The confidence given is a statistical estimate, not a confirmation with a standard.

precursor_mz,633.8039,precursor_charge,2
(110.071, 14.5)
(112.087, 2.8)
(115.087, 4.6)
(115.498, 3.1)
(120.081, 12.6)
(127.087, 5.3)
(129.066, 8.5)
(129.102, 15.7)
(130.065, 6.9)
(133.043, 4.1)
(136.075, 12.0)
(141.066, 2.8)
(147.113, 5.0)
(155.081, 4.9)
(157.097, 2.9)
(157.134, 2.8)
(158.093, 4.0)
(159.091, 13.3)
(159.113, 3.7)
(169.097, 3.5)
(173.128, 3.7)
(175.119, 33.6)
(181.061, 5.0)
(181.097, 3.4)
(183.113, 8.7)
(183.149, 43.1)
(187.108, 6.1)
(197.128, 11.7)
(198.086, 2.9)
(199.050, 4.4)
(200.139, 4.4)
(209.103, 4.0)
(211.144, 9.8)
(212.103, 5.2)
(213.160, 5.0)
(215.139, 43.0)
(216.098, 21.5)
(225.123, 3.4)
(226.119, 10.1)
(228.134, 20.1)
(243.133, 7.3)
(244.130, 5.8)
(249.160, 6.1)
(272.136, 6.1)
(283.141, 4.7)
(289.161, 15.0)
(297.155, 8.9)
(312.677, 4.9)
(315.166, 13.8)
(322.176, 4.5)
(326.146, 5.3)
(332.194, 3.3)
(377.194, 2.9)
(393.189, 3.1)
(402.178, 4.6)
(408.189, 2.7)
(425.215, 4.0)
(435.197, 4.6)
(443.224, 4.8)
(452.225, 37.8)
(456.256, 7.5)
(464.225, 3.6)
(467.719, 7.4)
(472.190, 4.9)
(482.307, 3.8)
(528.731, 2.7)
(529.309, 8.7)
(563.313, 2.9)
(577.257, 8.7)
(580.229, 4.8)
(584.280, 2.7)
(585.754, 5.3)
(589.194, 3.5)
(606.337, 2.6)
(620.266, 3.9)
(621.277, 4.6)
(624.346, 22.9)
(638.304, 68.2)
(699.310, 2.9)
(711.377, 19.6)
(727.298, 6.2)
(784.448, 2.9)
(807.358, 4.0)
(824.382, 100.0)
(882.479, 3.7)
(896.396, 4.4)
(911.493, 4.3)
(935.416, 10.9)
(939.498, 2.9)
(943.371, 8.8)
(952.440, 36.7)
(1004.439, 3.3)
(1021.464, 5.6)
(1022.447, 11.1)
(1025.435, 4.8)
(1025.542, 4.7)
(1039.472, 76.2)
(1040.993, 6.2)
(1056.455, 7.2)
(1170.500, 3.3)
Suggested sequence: AGVSQWWYNR
Reliability: very high, 99%
PTMs: none; Monoisotopic mass: 1265.5942 Da; Precursor mass error: -0.7 ppm; Matched intensity: 57%; Neutral mass: 1265.593 Da; Termini: one end was not made by the enzyme; Order not shown by the fragments: A1-G2
Peak labels: 824.382 y5, 1039.472 y7, 638.304 y4, 452.225 y3, 952.440 y6, 175.119 y1, 216.098 internal SQ, 228.134 b3, 129.102 internal GV-CO, 289.161 y2, 315.166 b4, 159.091 Imm-W, 136.075 Imm-Y, 1022.447 y7-NH3, 935.416 y6-NH3, 226.119 internal GVS-H2O, 297.155 b4-H2O, 129.066 b2, 272.136 y2-NH3, 187.108 internal VS, 244.130 internal GVS, 1021.464 y7-H2O, 443.224 b5, 435.197 y3-NH3, 621.277 y4-NH3, 402.178 internal SQW, 200.139 a3, 807.358 y5-NH3, 158.093 y1-NH3, 425.215 b5-H2O, 159.113 internal VS-CO, 169.097 internal VS-H2O, 157.097 internal GV, 198.086 internal SQ-H2O, 112.087 Imm-R-NH3

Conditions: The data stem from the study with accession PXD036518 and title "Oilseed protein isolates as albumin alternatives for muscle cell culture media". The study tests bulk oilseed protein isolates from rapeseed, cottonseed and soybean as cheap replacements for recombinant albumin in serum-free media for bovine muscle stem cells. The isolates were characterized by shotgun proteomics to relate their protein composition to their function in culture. Recorded for this sample: organism: Brassica napus; material: rapeseed protein isolate; extract: alkaline extraction, acid precipitation, soluble at pH 7.2, ultrafiltration 3 kDa. Cleavage enzyme: trypsin. The peptide ions were fragmented by HCD; the mass spectrometer was Orbitrap Exploris 480.